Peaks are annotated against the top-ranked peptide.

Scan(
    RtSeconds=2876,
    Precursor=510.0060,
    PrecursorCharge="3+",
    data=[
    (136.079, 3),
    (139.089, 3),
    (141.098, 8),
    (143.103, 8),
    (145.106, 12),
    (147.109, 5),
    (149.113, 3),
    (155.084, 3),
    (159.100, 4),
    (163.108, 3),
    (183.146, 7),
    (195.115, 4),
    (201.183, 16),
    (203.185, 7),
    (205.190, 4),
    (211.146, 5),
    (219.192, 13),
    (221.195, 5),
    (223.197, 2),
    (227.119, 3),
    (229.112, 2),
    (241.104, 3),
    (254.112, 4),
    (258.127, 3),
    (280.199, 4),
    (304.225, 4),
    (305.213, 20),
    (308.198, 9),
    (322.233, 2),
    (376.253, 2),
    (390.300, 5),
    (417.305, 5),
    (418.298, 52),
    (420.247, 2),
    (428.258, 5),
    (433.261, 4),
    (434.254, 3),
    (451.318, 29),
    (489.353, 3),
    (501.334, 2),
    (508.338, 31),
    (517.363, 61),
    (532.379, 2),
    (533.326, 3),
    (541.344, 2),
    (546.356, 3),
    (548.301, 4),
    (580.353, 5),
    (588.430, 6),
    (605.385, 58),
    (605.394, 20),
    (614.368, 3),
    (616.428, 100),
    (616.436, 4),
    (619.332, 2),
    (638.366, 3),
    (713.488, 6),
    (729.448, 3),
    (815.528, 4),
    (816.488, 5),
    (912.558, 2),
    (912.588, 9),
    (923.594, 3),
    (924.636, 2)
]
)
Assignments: cleaved tag 305.213 | internal PPL 308.198 | a1 390.300 | b1 418.298 | y1 451.318 | y2 508.338 | b2 517.363 | a3 588.430 | y3 605.394 | b3 616.436 | b4 713.488 | y5 815.528 | y6 912.588
Interpretation: [+304.2054]-IVVPPLPGK[+304.2054] - near certain
PTMs: an iTRAQ 8-plex tag on the N-terminus and an iTRAQ 8-plex tag on K9
Error: -3.1 ppm
Intensity explained: 41%
Cleavages seen: 7 of 8
Protein: Sorting nexin-12 (SNX12, Q9UMY4)
Protein's organism: Homo sapiens

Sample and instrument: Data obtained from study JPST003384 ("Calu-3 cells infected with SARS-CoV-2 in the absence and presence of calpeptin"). Sample origin: Homo sapiens. Experimental condition: strain: Calu-3; material: cells. The protease used was trypsin. Note that the instrument was TripleTOF 5600.